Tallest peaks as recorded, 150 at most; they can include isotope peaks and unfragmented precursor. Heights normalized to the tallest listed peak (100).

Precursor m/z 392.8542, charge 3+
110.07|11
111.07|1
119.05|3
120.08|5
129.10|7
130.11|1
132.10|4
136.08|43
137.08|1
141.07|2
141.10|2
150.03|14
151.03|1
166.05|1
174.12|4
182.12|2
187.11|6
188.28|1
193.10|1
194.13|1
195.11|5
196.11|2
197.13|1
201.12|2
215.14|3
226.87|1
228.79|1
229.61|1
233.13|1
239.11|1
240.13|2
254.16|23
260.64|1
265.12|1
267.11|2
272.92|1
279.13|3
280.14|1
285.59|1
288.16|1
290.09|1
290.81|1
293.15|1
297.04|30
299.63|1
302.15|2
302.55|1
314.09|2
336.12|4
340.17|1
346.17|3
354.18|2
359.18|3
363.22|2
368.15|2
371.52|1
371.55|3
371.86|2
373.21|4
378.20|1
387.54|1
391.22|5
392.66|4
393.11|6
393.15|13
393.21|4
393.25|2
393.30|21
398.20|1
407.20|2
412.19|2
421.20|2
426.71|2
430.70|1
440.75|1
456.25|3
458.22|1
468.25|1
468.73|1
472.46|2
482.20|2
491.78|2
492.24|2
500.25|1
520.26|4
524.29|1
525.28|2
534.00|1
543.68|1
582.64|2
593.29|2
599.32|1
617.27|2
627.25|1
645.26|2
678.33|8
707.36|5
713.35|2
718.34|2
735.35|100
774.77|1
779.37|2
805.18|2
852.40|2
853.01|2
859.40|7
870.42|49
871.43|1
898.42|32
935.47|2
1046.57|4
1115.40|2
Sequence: RPHETGGYM(ox)L
Match probability: 99%
Mods: oxidation on M9
Elemental formula: C50H77N15O16S
Calculated monoisotopic mass: 1175.5393 Da
Backbone bonds with an ion: 7 of 9
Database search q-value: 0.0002
Protein's organism: Homo sapiens
Observed mass: 1175.541 Da
Ion assignments: 110.07 is imm. H, 111.07 is imm. H M+1, 132.10 is y1, 136.08 is imm. Y, 137.08 is imm. Y M+1, 187.11 is b3-H2O++, 196.11 is b3++, 215.14 is y2-CH4SO, 239.11 is int. HE-CO, 254.16 is b2, 260.64 is b4++, 267.11 is int. HE, 279.13 is y2, 280.14 is y2 M+1, 302.15 is b5-H2O++, 359.18 is b7-H2O++, 363.22 is a3, 368.15 is int. HET, 371.52 is precursor-CH4SO+++, 371.86 is precursor-CH4SO+++ M+1, 373.21 is b3-H2O, 378.20 is y3-CH4SO, 391.22 is b3, 492.24 is y5-CH4SO, 520.26 is b4, 593.29 is y6-CH4SO, 678.33 is b6, 707.36 is a7, 735.35 is b7, 859.40 is y8-CH4SO, 870.42 is a8, 871.43 is a8 M+1, 898.42 is b8

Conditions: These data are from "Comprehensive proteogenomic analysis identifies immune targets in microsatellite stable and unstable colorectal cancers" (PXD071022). Sample: Homo sapiens. Protease: none. Instrument = Orbitrap Ascend.